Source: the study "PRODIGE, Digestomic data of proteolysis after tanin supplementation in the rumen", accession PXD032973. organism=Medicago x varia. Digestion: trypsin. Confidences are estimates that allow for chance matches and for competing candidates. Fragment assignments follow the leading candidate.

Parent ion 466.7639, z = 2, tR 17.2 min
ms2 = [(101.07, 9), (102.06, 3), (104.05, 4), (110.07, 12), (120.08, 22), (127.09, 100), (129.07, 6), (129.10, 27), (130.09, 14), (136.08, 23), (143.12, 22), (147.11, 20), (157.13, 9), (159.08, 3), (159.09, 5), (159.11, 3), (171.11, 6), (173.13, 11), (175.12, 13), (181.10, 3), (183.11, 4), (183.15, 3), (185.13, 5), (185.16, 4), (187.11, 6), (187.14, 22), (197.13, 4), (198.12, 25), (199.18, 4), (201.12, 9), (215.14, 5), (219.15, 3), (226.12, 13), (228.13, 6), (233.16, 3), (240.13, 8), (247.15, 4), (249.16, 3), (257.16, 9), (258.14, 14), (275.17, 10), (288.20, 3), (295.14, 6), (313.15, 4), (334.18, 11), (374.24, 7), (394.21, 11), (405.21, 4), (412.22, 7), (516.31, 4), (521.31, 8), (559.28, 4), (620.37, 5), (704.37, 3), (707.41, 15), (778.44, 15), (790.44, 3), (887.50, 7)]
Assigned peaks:
101.07 a1
120.08 immonium F
129.07 b1
129.10 y1-H2O
130.09 y1-NH3
147.11 y1
198.12 a2
226.12 b2
257.16 y2-H2O
258.14 y2-NH3
275.17 y2
295.14 b3-H2O
313.15 b3
334.18 internal-SVF
374.24 y3
394.21 b4-H2O
412.22 b4
521.31 y4
559.28 b5
620.37 y5
707.41 y6
Putative peptide: (+57.02)-APSVFVQK, probability 55% / (+57.02)-APSVFQVK, probability 20%
The order of two neighbouring residues is in doubt.
Neutral mass: 931.513 Da